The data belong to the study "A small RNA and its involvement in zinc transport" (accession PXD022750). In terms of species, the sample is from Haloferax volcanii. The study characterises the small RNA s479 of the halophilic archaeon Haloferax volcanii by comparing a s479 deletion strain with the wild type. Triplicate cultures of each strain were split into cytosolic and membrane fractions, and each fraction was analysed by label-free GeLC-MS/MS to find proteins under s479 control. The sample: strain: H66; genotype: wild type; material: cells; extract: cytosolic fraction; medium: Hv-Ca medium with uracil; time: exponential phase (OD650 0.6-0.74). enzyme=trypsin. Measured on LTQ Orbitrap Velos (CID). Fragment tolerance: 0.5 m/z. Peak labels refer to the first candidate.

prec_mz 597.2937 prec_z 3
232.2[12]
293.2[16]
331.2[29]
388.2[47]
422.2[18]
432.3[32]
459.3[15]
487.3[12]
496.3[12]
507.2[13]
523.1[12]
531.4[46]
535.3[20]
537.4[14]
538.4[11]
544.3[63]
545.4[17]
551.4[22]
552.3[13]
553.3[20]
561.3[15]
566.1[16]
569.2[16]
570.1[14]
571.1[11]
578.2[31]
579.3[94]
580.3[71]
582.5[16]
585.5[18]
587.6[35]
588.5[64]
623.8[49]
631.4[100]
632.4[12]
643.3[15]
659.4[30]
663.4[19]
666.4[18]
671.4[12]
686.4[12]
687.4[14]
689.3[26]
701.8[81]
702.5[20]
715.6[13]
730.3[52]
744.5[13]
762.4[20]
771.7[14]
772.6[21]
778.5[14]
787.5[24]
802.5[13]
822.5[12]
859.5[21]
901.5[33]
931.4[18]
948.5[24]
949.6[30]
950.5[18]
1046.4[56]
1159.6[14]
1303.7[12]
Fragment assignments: 331.2 [y3 +PSK], 388.2 [y4 +G], 487.3 [y5 +V], 544.3 [y6 +G], 631.4 [y7 +S], 744.5 [y8 +I], 859.5 [y9 +D], 551.4 [y11++ +LE], 666.4 [y13++ +TE], 787.5 [y15++ +EI], 459.3 [b4], 689.3 [b6 +TE], 802.5 [b7 +L], 931.4 [b8 +E], 1046.4 [b9 +D], 1159.6 [b10 +I], 623.8 [b11++ +S], 1303.7 [b12 +G], 701.8 [b13++ +V], 730.3 [b14++ +G], 822.5 [b16++ +PS], 671.4 [b6-H2O], 643.3 [b12-H2O++], 545.4 [y6 iso1], 632.4 [y7 iso1]
Shortlist:
  SEEITELEDISGVGPSK, 0.99
Modifications: none; Backbone bonds with an ion: 12 of 16; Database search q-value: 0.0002; From protein: Large ribosomal subunit protein eL32 (FQA18_18285, A0A558FWI8); Species: Haloferax volcanii; Measured neutral mass: 1788.859 Da; Stretches of unproven order: S1-E2, E3-I4, T5-E6, P15-S16